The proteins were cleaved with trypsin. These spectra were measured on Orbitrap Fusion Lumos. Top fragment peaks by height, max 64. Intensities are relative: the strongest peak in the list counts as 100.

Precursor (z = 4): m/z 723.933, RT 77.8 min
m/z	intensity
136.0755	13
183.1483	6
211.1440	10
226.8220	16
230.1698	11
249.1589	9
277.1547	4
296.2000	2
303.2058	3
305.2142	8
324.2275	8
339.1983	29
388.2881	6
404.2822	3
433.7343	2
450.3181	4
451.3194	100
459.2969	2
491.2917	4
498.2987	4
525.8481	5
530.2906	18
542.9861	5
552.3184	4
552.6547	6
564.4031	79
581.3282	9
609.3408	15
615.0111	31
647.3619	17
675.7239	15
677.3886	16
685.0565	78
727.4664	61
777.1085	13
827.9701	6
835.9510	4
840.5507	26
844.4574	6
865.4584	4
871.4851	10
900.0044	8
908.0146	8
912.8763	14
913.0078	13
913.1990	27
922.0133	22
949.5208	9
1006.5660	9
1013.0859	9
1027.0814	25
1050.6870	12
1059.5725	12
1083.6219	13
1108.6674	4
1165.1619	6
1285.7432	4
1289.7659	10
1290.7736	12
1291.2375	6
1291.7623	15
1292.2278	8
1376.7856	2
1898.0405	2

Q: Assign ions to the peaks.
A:
451.3194,y1
564.4031,y2
727.4664,y3
840.5507,y4
1050.6870,y6
525.8481,y6++
1108.6674,y14++
677.3886,b3
339.1983,b3++
1059.5725,b7
530.2906,b7++
827.9701,b9++
552.3184,b9+++
871.4851,b10++
581.3282,b10+++
922.0133,b11++
615.0111,b11+++
647.3619,b12+++
1027.0814,b13++
685.0565,b13+++
1083.6219,b14++
1165.1619,b15++
777.1085,b15+++
913.0078,b11-H2O++
183.1483,internal PL-CO
211.1440,internal PL
249.1589,internal LY-CO
277.1547,internal LY
324.2275,internal PLL
136.0755,imm(Y)
305.2142,tag ion
552.6547,b9+++ 13C

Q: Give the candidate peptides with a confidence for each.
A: [TMTpro]-TRDPAVDK[TMTpro]YSTPLLYLK[TMTpro]
How sure: high

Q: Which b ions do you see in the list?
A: b3, b7, b9, b10, b11, b12, b13, b14 and b15.